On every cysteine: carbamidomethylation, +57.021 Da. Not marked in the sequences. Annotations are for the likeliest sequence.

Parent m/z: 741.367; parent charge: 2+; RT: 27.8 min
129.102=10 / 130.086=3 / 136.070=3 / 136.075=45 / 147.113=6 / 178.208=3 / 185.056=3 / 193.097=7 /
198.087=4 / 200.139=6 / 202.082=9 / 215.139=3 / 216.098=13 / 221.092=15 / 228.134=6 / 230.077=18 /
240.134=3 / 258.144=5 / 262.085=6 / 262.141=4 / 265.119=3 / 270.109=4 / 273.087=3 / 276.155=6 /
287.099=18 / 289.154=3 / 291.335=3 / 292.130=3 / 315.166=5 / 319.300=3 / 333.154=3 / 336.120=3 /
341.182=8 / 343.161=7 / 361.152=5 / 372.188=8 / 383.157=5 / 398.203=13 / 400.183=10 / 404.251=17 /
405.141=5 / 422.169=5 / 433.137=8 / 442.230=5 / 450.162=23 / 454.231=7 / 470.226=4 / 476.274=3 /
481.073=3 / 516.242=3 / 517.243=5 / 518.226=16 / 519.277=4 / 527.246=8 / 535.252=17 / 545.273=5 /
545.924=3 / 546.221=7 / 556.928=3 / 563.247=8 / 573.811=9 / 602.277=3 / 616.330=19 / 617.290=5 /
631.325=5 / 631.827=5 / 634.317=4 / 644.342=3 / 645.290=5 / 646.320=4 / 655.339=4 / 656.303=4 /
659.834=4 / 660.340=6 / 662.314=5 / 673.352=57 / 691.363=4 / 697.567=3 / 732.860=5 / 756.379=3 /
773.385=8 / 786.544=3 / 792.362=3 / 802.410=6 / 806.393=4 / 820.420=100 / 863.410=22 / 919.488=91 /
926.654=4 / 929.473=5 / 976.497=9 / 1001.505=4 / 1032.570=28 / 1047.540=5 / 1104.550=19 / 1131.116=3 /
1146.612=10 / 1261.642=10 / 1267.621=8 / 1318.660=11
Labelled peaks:
y1 +K 147.11
y2 +E 276.16
y3 +K 404.25
y4 +D 519.28
y5 +P 616.33
y6 +G 673.35
y7 +F 820.42
y8 +V 919.49
y9 +I 1032.57
y10 +N 1146.61
y10++ 573.81
y11 +N(+0.98) 1261.64
y11++ 631.33
y12 +G 1318.66
y12++ 659.83
b2 +YG 221.09
b3 +N(+0.98) 336.12
b4 +N 450.16
b5 +I 563.25
b6 +V 662.31
y1-H2O 129.10
y1-NH3 130.09
y2-H2O 258.14
y6-H2O 655.34
y7-H2O 802.41
b4-NH3 433.14
b5-NH3 546.22
b6-NH3 645.29
b7-NH3 792.36
a2 193.10
a4 422.17
a5 535.25
a6 634.32
precursor-NH3++ 732.86
int NI-CO 200.14
int N(+0.98)N-CO 202.08
int NI 228.13
int N(+0.98)N 230.08
int GPD 270.11
int GN(+0.98)N 287.10
int PDK 341.18
int N(+0.98)NI 343.16
int GPDK 398.20
int GN(+0.98)NI 400.18
int N(+0.98)NIV 442.23
int PDKE 470.23
Y immonium 136.08
y11++ M+1 631.83
y12++ M+1 660.34
Top hit: YGN(+0.98)NIVFGPDKEK (confidence 99%)
Explained intensity: 72%
Backbone bonds with an ion: 12 of 12
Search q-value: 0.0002
Species: Flavobacterium johnsoniae
Neutral mass: 1480.719 Da
Residues whose order the peaks leave open: none

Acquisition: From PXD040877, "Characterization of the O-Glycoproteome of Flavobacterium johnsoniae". The analysed material came from Flavobacterium johnsoniae UW101. Sample conditions: strain: UW101; extract: SDS-PAGE gel bands, trypsin digest. Protease: trypsin. Instrument: Orbitrap Fusion Lumos.